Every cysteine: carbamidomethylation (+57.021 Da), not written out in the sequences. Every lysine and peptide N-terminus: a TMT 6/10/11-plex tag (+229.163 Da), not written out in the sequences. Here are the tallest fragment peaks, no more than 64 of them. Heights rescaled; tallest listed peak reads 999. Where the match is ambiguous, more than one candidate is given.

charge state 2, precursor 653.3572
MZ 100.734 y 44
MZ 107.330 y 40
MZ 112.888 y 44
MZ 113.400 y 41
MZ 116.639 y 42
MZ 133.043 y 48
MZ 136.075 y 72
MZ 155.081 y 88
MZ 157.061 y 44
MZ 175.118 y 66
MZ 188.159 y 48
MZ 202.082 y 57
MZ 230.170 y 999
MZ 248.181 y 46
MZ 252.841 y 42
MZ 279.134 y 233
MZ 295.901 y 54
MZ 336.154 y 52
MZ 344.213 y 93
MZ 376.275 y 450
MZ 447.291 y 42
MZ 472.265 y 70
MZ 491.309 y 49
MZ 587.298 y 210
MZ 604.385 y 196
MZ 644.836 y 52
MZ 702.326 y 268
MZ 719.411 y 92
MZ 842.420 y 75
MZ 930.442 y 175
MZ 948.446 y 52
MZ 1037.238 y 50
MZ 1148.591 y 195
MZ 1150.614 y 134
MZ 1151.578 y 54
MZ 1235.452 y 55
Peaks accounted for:
y1 +K: 376.275
y2 +D: 491.309
y3 +L: 604.385
y4 +D: 719.411
b1 +N: 344.213
b2 +Q: 472.265
b3 +D: 587.298
b4 +D: 702.326
b6 +LD: 930.442
precursor-NH3++: 644.836
tag ion: 230.170
Potential peptides:
* NQDDLDK - high, 99%
Modified residues: only the fixed ones
Molecular formula: C49[13C]8H94N12[15N]2O20
Intensity explained: 61%
Bond coverage: 6 of 6
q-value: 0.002
Organism: Homo sapiens
Measured neutral mass: 1304.700 Da
Stretches of unproven order: none

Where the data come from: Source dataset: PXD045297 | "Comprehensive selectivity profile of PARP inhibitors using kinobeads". The sample was taken from Homo sapiens. Lysate mix (HEK293, K-562, placenta, HepG2) incubated with kinobeads and inhibitor dose series (30 uM start, 5-fold dilution); TMT labelled, no offline fractionation, Orbitrap LC-MS/MS. Sample conditions: material: lysate mix of HEK293, K-562, HepG2 cells and placenta; method: kinobeads pull-down, TMT labelled. The enzyme used for digestion was trypsin.